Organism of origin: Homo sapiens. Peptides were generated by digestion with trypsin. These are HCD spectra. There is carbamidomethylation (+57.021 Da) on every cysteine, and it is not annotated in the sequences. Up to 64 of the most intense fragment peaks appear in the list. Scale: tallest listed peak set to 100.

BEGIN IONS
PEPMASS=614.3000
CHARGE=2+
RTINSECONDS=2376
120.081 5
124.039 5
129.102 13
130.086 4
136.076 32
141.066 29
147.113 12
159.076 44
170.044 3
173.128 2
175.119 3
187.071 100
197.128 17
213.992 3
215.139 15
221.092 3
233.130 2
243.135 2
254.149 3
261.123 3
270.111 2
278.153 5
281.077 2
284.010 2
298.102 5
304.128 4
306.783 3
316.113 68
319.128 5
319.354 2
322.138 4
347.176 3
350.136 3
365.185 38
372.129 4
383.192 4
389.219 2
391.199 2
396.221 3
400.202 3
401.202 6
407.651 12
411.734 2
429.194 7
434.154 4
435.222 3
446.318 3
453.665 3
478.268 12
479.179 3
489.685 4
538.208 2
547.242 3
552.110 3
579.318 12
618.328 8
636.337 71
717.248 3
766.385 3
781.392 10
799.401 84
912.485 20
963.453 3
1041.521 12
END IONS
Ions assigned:
ion	m/z
y1	147.113
y2	278.153
y3	365.185
y4	478.268
y5	579.318
y6	636.337
y7	799.401
y7++	400.202
y8	912.485
y9	1041.521
b2	187.071
b3	316.113
b4	429.194
y1-H2O	129.102
y1-NH3	130.086
y3-H2O	347.176
y6-H2O	618.328
y7-H2O	781.392
y7-H2O++	391.199
b3-H2O	298.102
a2	159.076
a4	401.202
internal TI-H2O	197.128
internal TI	215.139
internal YG	221.092
internal EI	243.135
internal YGT-H2O	304.128
internal YGT	322.138
internal IYGT	435.222
Y immonium	136.076
Best hit: GEEIYGTISMK, 99%
Modified residues: none
Theoretical neutral mass: 1226.5853 Da
Intensity explained: 82%
Backbone bonds with an ion: 9 of 10
From protein: Protein arginine N-methyltransferase 8 (PRMT8, Q9NR22)
Residues: 351-361
Organism: Homo sapiens
Residues whose order the peaks leave open: G1-E2